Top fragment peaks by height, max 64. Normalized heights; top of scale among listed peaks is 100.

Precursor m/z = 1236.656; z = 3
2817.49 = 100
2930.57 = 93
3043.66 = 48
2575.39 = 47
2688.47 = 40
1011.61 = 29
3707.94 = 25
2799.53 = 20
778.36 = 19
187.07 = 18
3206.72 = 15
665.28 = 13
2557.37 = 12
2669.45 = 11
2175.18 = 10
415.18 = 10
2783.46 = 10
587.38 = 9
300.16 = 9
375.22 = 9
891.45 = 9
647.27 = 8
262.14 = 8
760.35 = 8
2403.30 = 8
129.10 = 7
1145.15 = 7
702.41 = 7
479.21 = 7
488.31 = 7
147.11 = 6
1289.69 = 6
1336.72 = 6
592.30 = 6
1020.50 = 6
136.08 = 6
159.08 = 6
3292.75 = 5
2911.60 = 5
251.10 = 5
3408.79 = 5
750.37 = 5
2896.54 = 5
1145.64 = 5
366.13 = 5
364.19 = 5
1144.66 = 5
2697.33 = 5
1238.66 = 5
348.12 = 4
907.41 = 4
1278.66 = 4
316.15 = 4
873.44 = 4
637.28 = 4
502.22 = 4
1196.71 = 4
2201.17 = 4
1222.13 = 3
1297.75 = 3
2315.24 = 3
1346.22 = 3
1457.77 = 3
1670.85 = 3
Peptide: GELDSYLIEITADIFTKKDEETGKPLVDVILDK [99%]
Calculated mass: 3706.9445 Da
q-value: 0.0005
From protein: 6-phosphogluconate dehydrogenase, NADP(+)-dependent, decarboxylating (gndA, P80859)
Position in protein: 224-256
Marked peaks:
2817.49 = 100 [y25]
2930.57 = 93 [y26]
3043.66 = 48 [y27]
2575.39 = 47 [y23]
2688.47 = 40 [y24]
1011.61 = 29 [y9]
3707.94 = 25 [precursor]
2799.53 = 20 [y25-H2O]
778.36 = 19 [b7]
187.07 = 18 [b2]
3206.72 = 15 [y28]
665.28 = 13 [b6]
2557.37 = 12 [y23-H2O]
2669.45 = 11 [none]
2175.18 = 10 [y19]
415.18 = 10 [b4]
2783.46 = 10 [none]
587.38 = 9 [y5]
300.16 = 9 [b3]
375.22 = 9 [y3]
891.45 = 9 [b8]
647.27 = 8 [b6-H2O]
262.14 = 8 [y2]
760.35 = 8 [b7-H2O]
2403.30 = 8 [y21]
129.10 = 7 [y1-H2O]
1145.15 = 7 [none]
702.41 = 7 [y6]
479.21 = 7 [int. LDSY]
488.31 = 7 [y4]
147.11 = 6 [y1]
1289.69 = 6 [none]
1336.72 = 6 [none]
592.30 = 6 [none]
1020.50 = 6 [b9]
136.08 = 6 [immonium Y]
159.08 = 6 [a2]
3292.75 = 5 [none]
2911.60 = 5 [none]
251.10 = 5 [int. SY]
3408.79 = 5 [y30]
750.37 = 5 [a7]
2896.54 = 5 [none]
1145.64 = 5 [none]
366.13 = 5 [int. DSY]
364.19 = 5 [int. SYL]
1144.66 = 5 [y20²⁺]
2697.33 = 5 [b24]
1238.66 = 5 [none]
348.12 = 4 [int. DSY-H2O]
907.41 = 4 [none]
1278.66 = 4 [none]
316.15 = 4 [int. LDS]
873.44 = 4 [b8-H2O]
637.28 = 4 [a6]
502.22 = 4 [b5]
1196.71 = 4 [y11]
2201.17 = 4 [none]
1222.13 = 3 [none]
1297.75 = 3 [y12]
2315.24 = 3 [none]
1346.22 = 3 [none]
1457.77 = 3 [none]
1670.85 = 3 [y15]

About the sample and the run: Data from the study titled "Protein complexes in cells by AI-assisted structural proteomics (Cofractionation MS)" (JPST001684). Organism of origin: Bacillus subtilis subsp. subtilis str. 168. The sample: strain: 168. The protein sample was treated with trypsin for digestion. Instrument | Q Exactive.